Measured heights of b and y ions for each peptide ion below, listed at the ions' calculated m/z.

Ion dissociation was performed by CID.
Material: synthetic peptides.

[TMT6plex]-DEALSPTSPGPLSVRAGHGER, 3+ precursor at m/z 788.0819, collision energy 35
<pre>
249.625 2 (y4++)
304.162 1 (y2)
345.197 27 (b1)
361.183 4 (y3)
391.704 1 (y7++)
441.239 2 (y8++)
474.240 36 (b2)
484.755 3 (y9++)
498.242 6 (y4)
545.277 43 (b3)
555.263 7 (y5)
589.823 6 (y11++)
618.334 3 (y12++)
626.300 17 (y6)
658.361 85 (b4)
666.860 37 (y13++)
710.376 12 (y14++)
745.393 84 (b5)
760.900 13 (y15++)
809.426 67 (y16++)
842.446 2 (b6)
852.942 70 (y17++)
868.973 12 (b15++)
881.470 2 (y8)
904.491 5 (b16++)
909.484 46 (y18++)
933.002 11 (b17++)
943.493 13 (b7)
945.003 80 (y19++)
968.502 4 (y9)
1001.531 19 (b18++)
1009.524 76 (y20++)
1030.042 6 (b19++)
1030.525 27 (b8)
1081.586 4 (y10)
1094.563 100 (b20++)
1127.578 1 (b9)
1178.639 2 (y11)
1184.600 6 (b10)
1332.713 1 (y13)
1394.736 1 (b12)
1419.745 1 (y14)
</pre>

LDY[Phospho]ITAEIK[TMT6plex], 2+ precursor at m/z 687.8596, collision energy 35
<pre>
345.223 3 (y4++)
376.276 100 (y1)
472.148 25 (b3)
489.360 82 (y2)
573.804 9 (y7++)
585.232 35 (b4)
618.402 52 (y3)
631.318 4 (y8++)
757.317 25 (b6)
790.487 59 (y5)
886.359 46 (b7)
903.571 12 (y6)
999.443 53 (b8)
1146.601 4 (y7)
</pre>

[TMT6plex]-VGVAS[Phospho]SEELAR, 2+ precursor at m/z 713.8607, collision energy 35
<pre>
246.156 2 (y2)
329.239 11 (b1)
359.240 18 (y3)
386.260 13 (b2)
436.181 1 (y7++)
471.700 3 (y8++)
485.328 20 (b3)
488.283 16 (y4)
521.234 1 (y9++)
549.745 3 (y10++)
556.366 17 (b4)
617.325 8 (y5)
704.357 100 (y6)
723.364 1 (b5)
810.396 3 (b6)
871.356 5 (y7)
939.439 4 (b7)
942.393 5 (y8)
1041.461 6 (y9)
1068.481 11 (b8)
1098.483 8 (y10)
1181.565 2 (b9)
1252.602 19 (b10)
</pre>